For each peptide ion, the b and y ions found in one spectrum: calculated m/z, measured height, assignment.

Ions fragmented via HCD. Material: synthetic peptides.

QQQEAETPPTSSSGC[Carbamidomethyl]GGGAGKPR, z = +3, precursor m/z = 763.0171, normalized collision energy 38
175.119 | 5 y1,
257.124 | 14 b2,
272.172 | 21 y2,
350.198 | 2 y8^2+,
385.183 | 3 b3,
400.267 | 2 y3,
430.214 | 2 y9^2+,
457.288 | 8 y4,
458.725 | 4 y10^2+,
502.241 | 3 y11^2+,
528.325 | 4 y5,
545.757 | 2 y12^2+,
585.347 | 6 y6,
639.796 | 3 y14^2+,
642.368 | 8 y7,
688.323 | 21 y15^2+,
699.390 | 21 y8,
714.305 | 3 b6,
736.849 | 100 y16^2+,
787.373 | 3 y17^2+,
815.353 | 3 b7,
859.420 | 11 y9,
916.442 | 23 y10,
1003.474 | 15 y11,
1090.506 | 16 y12,
1177.538 | 18 y13,
1278.586 | 13 y14,
1375.638 | 23 y15,
1472.691 | 12 y16

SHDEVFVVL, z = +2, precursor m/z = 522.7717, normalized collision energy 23
132.102 | 14 y1,
231.170 | 27 y2,
330.239 | 1 y3,
358.156 | 3 b6^2+,
407.690 | 22 b7^2+,
457.224 | 10 b8^2+,
568.236 | 6 b5,
715.305 | 35 b6,
814.373 | 100 b7,
913.441 | 27 b8

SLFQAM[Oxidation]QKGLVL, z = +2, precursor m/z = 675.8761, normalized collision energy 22
132.102 | 27 y1,
201.123 | 24 b2,
231.170 | 100 y2,
348.192 | 20 b3,
476.250 | 13 b4,
504.253 | 27 b9^2+,
547.287 | 31 b5,
560.795 | 70 b10^2+,
575.818 | 60 y10^2+,
804.465 | 16 y7,
875.502 | 42 y8,
1003.560 | 21 y9,
1120.582 | 99 b10

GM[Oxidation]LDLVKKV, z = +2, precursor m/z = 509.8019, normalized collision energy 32
118.086 | 7 y1,
205.064 | 100 b2,
246.181 | 54 y2,
293.718 | 1 y5^2+,
318.148 | 12 b3,
351.231 | 3 y6^2+,
374.276 | 51 y3,
407.773 | 16 y7^2+,
433.175 | 19 b4,
451.262 | 3 b8^2+,
473.345 | 18 y4,
481.291 | 10 y8^2+,
546.259 | 10 b5,
586.429 | 20 y5,
645.328 | 5 b6,
701.456 | 34 y6,
773.423 | 1 b7,
814.540 | 39 y7,
901.518 | 2 b8

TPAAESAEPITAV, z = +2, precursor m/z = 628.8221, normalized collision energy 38
118.086 | 28 y1,
189.123 | 51 y2,
199.108 | 15 b2,
270.145 | 18 b3,
290.171 | 10 y3,
341.182 | 21 b4,
470.225 | 28 b5,
500.308 | 3 y5,
557.257 | 16 b6,
628.294 | 27 b7,
757.336 | 100 b8,
854.389 | 5 b9,
967.473 | 3 b10

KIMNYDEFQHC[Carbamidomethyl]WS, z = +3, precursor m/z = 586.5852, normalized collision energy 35
106.050 | 100 y1,
242.186 | 22 b2,
292.129 | 6 y2,
373.227 | 20 b3,
432.677 | 2 y6^2+,
452.160 | 7 y3,
487.270 | 27 b4,
589.219 | 16 y4,
650.333 | 18 b5,
653.798 | 13 b10^2+,
717.277 | 5 y5,
733.813 | 6 b11^2+,
765.360 | 28 b6,
864.346 | 7 y6,
894.403 | 19 b7,
993.388 | 3 y7,
1169.530 | 10 b9

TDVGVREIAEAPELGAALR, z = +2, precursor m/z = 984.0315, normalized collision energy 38
175.119 | 26 y1,
217.082 | 7 b2,
288.203 | 3 y2,
316.150 | 1 b3,
359.240 | 1 y3,
373.172 | 6 b4,
430.277 | 1 y4,
472.240 | 2 b5,
487.299 | 3 y5,
535.777 | 1 b10^2+,
571.296 | 1 b11^2+,
600.383 | 15 y6,
628.341 | 5 b6,
748.415 | 3 y14^2+,
757.384 | 3 b7,
769.396 | 1 b15^2+,
826.460 | 21 y16^2+,
826.478 | 21 y8,
870.468 | 3 b8,
875.994 | 100 y17^2+,
897.515 | 25 y9,
941.505 | 4 b9,
1026.558 | 11 y10,
1070.548 | 11 b10,
1097.595 | 19 y11,
1141.585 | 13 b11,
1210.679 | 9 y12,
1339.722 | 13 y13,
1367.680 | 8 b13

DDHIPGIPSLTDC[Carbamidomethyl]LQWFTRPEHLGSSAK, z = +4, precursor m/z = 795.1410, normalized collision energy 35
147.113 | 12 y1,
218.150 | 4 y2,
225.121 | 3 y5^2+,
305.182 | 4 y3,
318.143 | 2 b6^2+,
368.120 | 100 b3,
392.214 | 5 y4,
449.235 | 17 y5,
481.204 | 67 b4,
562.320 | 11 y6,
578.257 | 1 b5,
591.815 | 3 y11^2+,
631.307 | 2 b12^2+,
635.278 | 24 b6,
665.349 | 7 y12^2+,
699.378 | 6 y7,
748.362 | 25 b7,
749.372 | 10 y19^3+,
758.389 | 15 y13^2+,
822.418 | 13 y14^2+,
878.960 | 6 y15^2+,
925.474 | 10 y9,
932.447 | 3 b9,
958.975 | 11 y16^2+,
1016.489 | 8 y17^2+,
1045.531 | 2 b10,
1067.013 | 11 y18^2+,
1081.575 | 2 y10,
1123.555 | 4 y19^2+,
1167.071 | 4 y20^2+,
1182.623 | 3 y11,
1215.597 | 5 y21^2+,
1261.606 | 2 b12,
1329.691 | 6 y12,
1515.770 | 5 y13,
1643.829 | 3 y14

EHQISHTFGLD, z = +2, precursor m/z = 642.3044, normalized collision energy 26
134.045 | 13 y1,
247.129 | 20 y2,
267.109 | 100 b2,
304.150 | 21 y3,
395.167 | 29 b3,
451.219 | 16 y4,
490.733 | 16 b8^2+,
508.251 | 15 b4,
519.244 | 90 b9^2+,
552.266 | 15 y5,
575.786 | 75 b10^2+,
577.783 | 34 y10^2+,
689.325 | 9 y6,
732.342 | 10 b6,
776.357 | 40 y7,
833.390 | 13 b7,
889.441 | 35 y8,
980.458 | 10 b8,
1017.500 | 63 y9,
1037.480 | 9 b9

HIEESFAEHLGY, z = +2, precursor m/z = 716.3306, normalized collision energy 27
182.081 | 8 y1,
239.103 | 3 y2,
251.150 | 47 b2,
352.187 | 4 y3,
380.193 | 7 b3,
407.690 | 1 b7^2+,
472.211 | 1 b8^2+,
489.246 | 16 y4,
509.235 | 6 b4,
526.738 | 14 y9^2+,
540.741 | 100 b9^2+,
596.267 | 3 b5,
597.283 | 39 b10^2+,
618.288 | 4 y5,
625.794 | 31 b11^2+,
689.325 | 5 y6,
743.336 | 4 b6,
814.373 | 10 b7,
836.394 | 3 y7,
923.426 | 6 y8,
943.416 | 58 b8,
1052.468 | 9 y9,
1080.474 | 9 b9,
1181.511 | 38 y10,
1250.580 | 2 b11,
1294.595 | 13 y11

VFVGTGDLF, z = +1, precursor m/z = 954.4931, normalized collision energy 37
166.086 | 5 y1,
247.144 | 100 b2,
279.170 | 11 y2,
346.213 | 6 b3,
403.234 | 4 b4,
504.282 | 1 b5,
552.266 | 1 y5,
561.303 | 1 b6,
609.288 | 1 y6,
676.330 | 1 b7,
708.356 | 1 y7

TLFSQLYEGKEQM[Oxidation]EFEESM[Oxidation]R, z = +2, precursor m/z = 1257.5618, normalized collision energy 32
175.119 | 47 y1,
215.139 | 100 b2,
362.207 | 50 b3,
409.186 | 66 y3,
449.239 | 19 b4,
538.229 | 54 y4,
577.298 | 24 b5,
690.382 | 58 b6,
814.340 | 43 y6,
853.445 | 25 b7,
943.383 | 23 y7,
982.488 | 20 b8,
1347.519 | 21 y10

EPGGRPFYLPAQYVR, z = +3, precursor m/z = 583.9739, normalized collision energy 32
175.119 | 11 y1,
227.103 | 1 b2,
274.187 | 2 y2,
367.203 | 42 y6^2+,
423.745 | 2 y7^2+,
437.251 | 8 y3,
565.309 | 19 y4,
593.306 | 1 b11^2+,
594.299 | 1 b6,
636.346 | 23 y5,
733.399 | 100 y6,
762.410 | 6 y13^2+,
810.936 | 1 y14^2+,
846.483 | 3 y7,
904.431 | 1 b8,
1009.547 | 1 y8,
1017.515 | 1 b9,
1253.668 | 1 y10